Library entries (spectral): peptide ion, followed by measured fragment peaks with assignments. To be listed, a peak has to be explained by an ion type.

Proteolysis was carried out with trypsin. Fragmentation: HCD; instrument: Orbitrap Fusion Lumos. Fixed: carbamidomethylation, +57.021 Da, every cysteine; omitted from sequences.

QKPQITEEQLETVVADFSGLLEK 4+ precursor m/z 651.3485
(979.513,100%) (y9)
(908.476,79%) (y8)
(704.362,59%) (y13++)
(1078.582,53%) (y10)
(646.378,42%) (y6)
(793.448,34%) (y7)
(713.366,28%) (b12++)
(120.081,27%) (imm F)
(559.348,27%) (y5)
(695.853,19%) (y13-NH3++)
(541.784,19%) (b9++)
(598.326,19%) (b10++)
(753.896,17%) (b13-H2O++)
(695.357,16%) (y13-H2O++)
(662.840,15%) (b11++)
(1065.521,14%) (b9-NH3)
(240.135,13%) (b2-NH3)
(129.103,13%) (y1-H2O)
(1082.552,12%) (b9)
(389.238,11%) (y3)
(578.331,10%) (b5-NH3)
(589.814,9%) (b10-NH3++)
(762.901,9%) (b13++)
(532.773,9%) (b9-H2O++)
(239.150,8%) (b2-H2O)
(905.964,8%) (b16++ M+1)
(235.108,8%) (int. FS)
(1278.690,8%) (y12)
(276.155,8%) (y2)
(258.146,7%) (y2-H2O)
(243.133,7%) (int. LE)
(589.322,7%) (y11++)
(905.457,7%) (b16++)
(812.426,7%) (b14++)
(1623.882,6%) (b14)
(173.128,6%) (int. TV-CO)
(1178.612,6%) (b10-NH3)
(397.230,6%) (y7++)
(187.071,6%) (int. AD)
(954.487,6%) (b8)
(825.448,6%) (b7)
(962.505,6%) (y9-H2O M+1)
(961.503,6%) (y9-H2O)
(1408.726,5%) (y13 M+1)
(502.331,5%) (y4)
(803.423,5%) (b14-H2O++)
(201.124,5%) (int. TV)
(1407.727,5%) (y13)
(653.829,5%) (b11-H2O++)
(890.462,5%) (y8-H2O)
(595.357,5%) (b5)
(227.176,5%) (int. LL)
(1177.661,4%) (y11)
(147.113,4%) (y1)
(286.141,4%) (int. VAD)
Reliability: 0.99

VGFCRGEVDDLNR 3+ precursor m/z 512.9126
(719.333,100%) (y12++)
(690.823,29%) (y11++)
(617.286,15%) (y10++)
(632.302,11%) (y5)
(517.273,8%) (y4)
(120.081,8%) (imm F)
(402.246,7%) (y3)
(806.365,6%) (b7)
(710.325,4%) (y12-H2O++)
(157.097,4%) (b2)
(175.119,3%) (y1)
(289.162,3%) (y2)
(129.102,3%) (a2)
(133.043,3%) (imm C(cam))
(537.276,3%) (y9++)
(403.683,2%) (b7++)
(568.253,2%) (b10++)
(731.377,2%) (y6)
(506.916,2%) (prec-H2O+++)
(112.087,1%) (imm R-NH3)
Reliability: 0.99